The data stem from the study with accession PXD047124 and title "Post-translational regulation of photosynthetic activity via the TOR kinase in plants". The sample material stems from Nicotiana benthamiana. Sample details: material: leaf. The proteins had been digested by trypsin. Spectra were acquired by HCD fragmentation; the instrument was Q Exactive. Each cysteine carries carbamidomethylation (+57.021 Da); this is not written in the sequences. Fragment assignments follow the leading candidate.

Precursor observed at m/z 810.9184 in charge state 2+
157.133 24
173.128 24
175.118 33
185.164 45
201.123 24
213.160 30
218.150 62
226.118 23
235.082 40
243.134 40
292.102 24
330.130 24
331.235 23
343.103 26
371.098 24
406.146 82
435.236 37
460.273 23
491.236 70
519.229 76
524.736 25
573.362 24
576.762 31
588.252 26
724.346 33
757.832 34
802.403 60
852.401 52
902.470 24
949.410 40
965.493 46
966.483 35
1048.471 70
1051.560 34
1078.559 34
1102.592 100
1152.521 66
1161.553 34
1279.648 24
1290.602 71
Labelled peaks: 185.164 is internal VI-CO, 201.123 is y2-NH3, 213.160 is internal VI, 218.150 is y2, 235.082 is b2, 243.134 is internal IE, 292.102 is b3, 330.130 is internal DDV, 331.235 is y3, 406.146 is b4, 460.273 is y4, 491.236 is a5, 519.229 is b5, 524.736 is b10²⁺, 573.362 is y5, 588.252 is b6-H2O, 802.403 is parent-NH3²⁺, 902.470 is y8, 949.410 is b9, 1048.471 is b10, 1102.592 is y10, 1161.553 is b11, 1290.602 is b12
Proposed sequence: HN(-17.03)GNISLDDVIEIAK
How sure: more likely than not
Neutral mass: 1619.822 Da